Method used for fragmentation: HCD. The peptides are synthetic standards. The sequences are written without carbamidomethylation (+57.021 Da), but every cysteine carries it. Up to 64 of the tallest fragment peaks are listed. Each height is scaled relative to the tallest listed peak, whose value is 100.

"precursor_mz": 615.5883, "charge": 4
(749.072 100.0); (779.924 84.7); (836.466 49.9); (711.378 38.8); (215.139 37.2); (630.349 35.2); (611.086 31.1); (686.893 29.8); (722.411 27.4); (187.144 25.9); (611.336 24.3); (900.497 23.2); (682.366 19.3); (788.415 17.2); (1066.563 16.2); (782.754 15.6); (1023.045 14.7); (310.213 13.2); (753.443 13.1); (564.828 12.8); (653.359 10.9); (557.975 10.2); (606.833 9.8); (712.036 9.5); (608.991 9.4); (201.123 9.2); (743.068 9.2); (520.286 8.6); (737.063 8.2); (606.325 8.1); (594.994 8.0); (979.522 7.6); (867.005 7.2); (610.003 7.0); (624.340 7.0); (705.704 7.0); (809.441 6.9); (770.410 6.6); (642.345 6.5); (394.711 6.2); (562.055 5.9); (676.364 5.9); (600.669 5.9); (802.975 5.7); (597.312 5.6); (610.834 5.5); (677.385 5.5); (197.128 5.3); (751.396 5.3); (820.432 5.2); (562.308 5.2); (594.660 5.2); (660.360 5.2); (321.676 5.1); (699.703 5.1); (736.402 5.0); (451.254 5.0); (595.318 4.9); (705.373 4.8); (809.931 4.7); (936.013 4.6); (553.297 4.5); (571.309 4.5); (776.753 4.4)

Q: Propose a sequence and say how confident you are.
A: {"LTLSSSAQLDALMVNHYKVQLK": 0.99}

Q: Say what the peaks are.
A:
m/z 187.144: a2
m/z 197.128: b2-H2O
m/z 201.123: int LS
m/z 215.139: b2
m/z 310.213: b3-H2O
m/z 520.286: y13+++
m/z 557.975: y14+++
m/z 562.055: y20++++
m/z 562.308: y20++++ isotope
m/z 564.828: y9++
m/z 571.309: b6-H2O
m/z 600.669: y15+++
m/z 611.086: precursor-H2O++++
m/z 611.336: precursor-NH3++++
m/z 624.340: y16+++
m/z 630.349: y10++
m/z 642.345: b7-H2O
m/z 653.359: y17+++
m/z 660.360: b7
m/z 682.366: y18+++
m/z 686.893: y11++
m/z 711.378: y19+++
m/z 722.411: y12++
m/z 749.072: y20+++
m/z 770.410: b8-H2O
m/z 779.924: y13++
m/z 782.754: y21+++
m/z 788.415: b8
m/z 836.466: y14++
m/z 900.497: y15++
m/z 936.013: y16++
m/z 979.522: y17++
m/z 1023.045: y18++
m/z 1066.563: y19++